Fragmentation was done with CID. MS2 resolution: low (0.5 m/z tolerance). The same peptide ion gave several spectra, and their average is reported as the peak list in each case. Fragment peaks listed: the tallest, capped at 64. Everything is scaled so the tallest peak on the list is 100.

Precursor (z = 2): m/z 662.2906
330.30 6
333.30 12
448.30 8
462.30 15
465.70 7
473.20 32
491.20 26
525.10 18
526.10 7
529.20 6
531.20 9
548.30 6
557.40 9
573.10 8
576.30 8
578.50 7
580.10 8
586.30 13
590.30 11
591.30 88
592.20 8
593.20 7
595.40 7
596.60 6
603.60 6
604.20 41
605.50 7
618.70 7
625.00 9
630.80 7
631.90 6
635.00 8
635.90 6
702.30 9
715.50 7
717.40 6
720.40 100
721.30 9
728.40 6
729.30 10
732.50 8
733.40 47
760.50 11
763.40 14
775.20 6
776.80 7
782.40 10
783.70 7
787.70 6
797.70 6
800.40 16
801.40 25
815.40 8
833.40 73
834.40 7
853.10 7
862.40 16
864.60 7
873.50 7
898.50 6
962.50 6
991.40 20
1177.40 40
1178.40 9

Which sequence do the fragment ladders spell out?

In neutral form, the 2+ precursor at m/z 662.2906 has a mass of 1322.567 Da.

y series, read from the C-terminus, starting from water plus a proton (19.018):
y2 333.30: +314.28 = a gap that could be K/Q + W
y3 462.30: +129.00 = E
y4 591.30: +129.00 = E
y5 720.40: +129.10 = E
y6 833.40: +113.00 = L/I
y7 962.50: +129.10 = E
Remaining mass between the last y ion and MH+: 361.07 = an unread stretch

The b ions, taken from the N-terminus, build up from a proton (1.007):
b 491.20: +490.19 = an unread stretch
b 604.20: +113.00 = L/I
b 733.40: +129.20 = E
b 862.40: +129.00 = E
b 991.40: +129.00 = E
b 1177.40: +186.00 = W
(MH+ - H2O) less the final b ion: 128.16 = K/Q

Result: [361.07 Da]ELEEEW(K/Q), incomplete where a mass is shown. Mass does not tell L from I, so L stands for either.

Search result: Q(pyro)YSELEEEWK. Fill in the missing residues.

The gap of 361.07 is Q(pyro)YS, calculated 361.127.
The peptide's calculated mass is 1322.567 Da.

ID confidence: 99%
Matched peaks: 333.30 = y(2)+; 462.30 = y(3)+; 473.20 = b(4)-H2O+; 491.20 = b(4)+; 576.30 = a(5)+; 586.30 = b(5)-H2O+; 591.30 = y(4)+; 592.20 = y(4)+ iso1; 604.20 = b(5)+; 702.30 = y(5)-H2O+; 720.40 = y(5)+; 721.30 = y(5)+ iso1; 733.40 = b(6)+; 815.40 = y(6)-H2O+; 833.40 = y(6)+; 862.40 = b(7)+; 962.50 = y(7)+; 991.40 = b(8)+; 1177.40 = b(9)+; 1178.40 = b(9)+ iso1